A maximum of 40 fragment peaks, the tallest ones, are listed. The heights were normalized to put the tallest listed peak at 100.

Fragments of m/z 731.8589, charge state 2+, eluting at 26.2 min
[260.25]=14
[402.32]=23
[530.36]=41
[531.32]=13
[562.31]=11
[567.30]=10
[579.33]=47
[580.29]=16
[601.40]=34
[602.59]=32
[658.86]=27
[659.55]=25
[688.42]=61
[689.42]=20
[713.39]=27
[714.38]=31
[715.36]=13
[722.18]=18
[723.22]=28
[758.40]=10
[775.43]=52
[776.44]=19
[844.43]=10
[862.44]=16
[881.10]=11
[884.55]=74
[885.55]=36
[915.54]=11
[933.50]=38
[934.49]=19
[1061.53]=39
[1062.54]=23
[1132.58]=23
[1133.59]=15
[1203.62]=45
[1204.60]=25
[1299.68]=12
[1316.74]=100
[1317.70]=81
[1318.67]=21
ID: VSYDNPVSAQAAIQ 99%
Mods: none
Precursor mass error: -4.6 ppm
Intensity explained: 82%
Bonds covered: 8 of 13
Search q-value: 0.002
Precursor neutral mass: 1461.703 Da
Stretches of unproven order: V1-N5, P6-V7
Fragment assignments: 1316.74 -> b13, 1317.70 -> b13 M+1, 884.55 -> y9, 688.42 -> y7, 775.43 -> b7, 579.33 -> b5, 1203.62 -> b12, 530.36 -> y5, 1061.53 -> b10, 933.50 -> b9, 885.55 -> y9 M+1, 601.40 -> y6, 723.22 -> precursor-H2O++, 1204.60 -> b12 M+1, 402.32 -> y4, 1132.58 -> b11, 1062.54 -> b10 M+1, 689.42 -> y7 M+1, 934.49 -> b9 M+1, 776.44 -> b7 M+1, 862.44 -> b8, 580.29 -> b5 M+1, 1133.59 -> b11 M+1, 260.25 -> y2, 531.32 -> y5 M+1, 1299.68 -> b13-NH3, 915.54 -> b9-H2O, 562.31 -> b5-NH3, 844.43 -> b8-H2O, 758.40 -> b7-NH3

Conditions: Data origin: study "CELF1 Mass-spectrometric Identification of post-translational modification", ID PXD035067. The sample under study is from Homo sapiens. Sample conditions: strain: MCF-10A; material: cells, GFP-CELF1 immunoprecipitate gel band; genotype: overexpression of GFP-tagged wild-type CELF1; extract: chymotrypsin digest. The digestion used chymotrypsin. Run on Orbitrap Fusion Lumos, fragmented with CID. Expect fragment mass errors of up to 0.5 m/z.